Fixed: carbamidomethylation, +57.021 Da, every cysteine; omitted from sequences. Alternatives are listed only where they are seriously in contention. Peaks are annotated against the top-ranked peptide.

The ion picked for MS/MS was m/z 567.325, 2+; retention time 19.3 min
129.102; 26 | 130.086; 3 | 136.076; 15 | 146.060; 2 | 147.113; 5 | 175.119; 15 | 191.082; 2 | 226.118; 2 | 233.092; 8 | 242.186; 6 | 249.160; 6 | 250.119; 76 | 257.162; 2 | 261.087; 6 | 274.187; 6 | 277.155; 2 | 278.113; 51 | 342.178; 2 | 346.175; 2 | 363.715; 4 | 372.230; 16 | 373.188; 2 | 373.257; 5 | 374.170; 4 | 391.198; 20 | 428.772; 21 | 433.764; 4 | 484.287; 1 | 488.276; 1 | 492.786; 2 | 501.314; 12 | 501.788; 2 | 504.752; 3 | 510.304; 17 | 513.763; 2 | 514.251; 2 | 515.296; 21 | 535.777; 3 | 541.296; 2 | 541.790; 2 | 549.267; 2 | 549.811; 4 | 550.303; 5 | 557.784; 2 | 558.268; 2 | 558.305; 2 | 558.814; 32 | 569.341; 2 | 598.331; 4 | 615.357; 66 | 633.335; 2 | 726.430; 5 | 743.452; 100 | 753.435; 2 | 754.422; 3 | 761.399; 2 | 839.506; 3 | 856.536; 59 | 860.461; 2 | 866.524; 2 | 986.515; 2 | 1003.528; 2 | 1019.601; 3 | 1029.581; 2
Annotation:
175.119,y1 +R
274.187,y2 +V
373.257,y3 +V
501.314,y4 +Q
615.357,y5 +N
743.452,y6 +K
372.230,y6^2
856.536,y7 +I
428.772,y7^2
1019.601,y8 +Y
510.304,y8^2
278.113,b2 +NY
391.198,b3 +I
633.335,b5 +KN
761.399,b6 +Q
860.461,b7 +V
257.162,y2-NH3
484.287,y4-NH3
598.331,y5-NH3
726.430,y6-NH3
363.715,y6-NH3^2
839.506,y7-NH3
501.788,y8-NH3^2
261.087,b2-NH3
373.188,b3-H2O
374.170,b3-NH3
250.119,a2
558.814,parent-NH3^2
242.186,int IK
249.160,int YI-CO
277.155,int YI
342.178,int NQV
136.076,imm Y
Peptide: NYIKNQVVR
Certainty: confident
Competing matches: nothing close
Modified residues: none
Chemical formula: C50H84N16O14
Intensity explained: 83%
Backbone bonds with an ion: 8 of 8
Order not fixed by the main ion series: none

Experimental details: Experimental condition: run type: standard. Fragmentation | HCD. Source: synthetic peptides.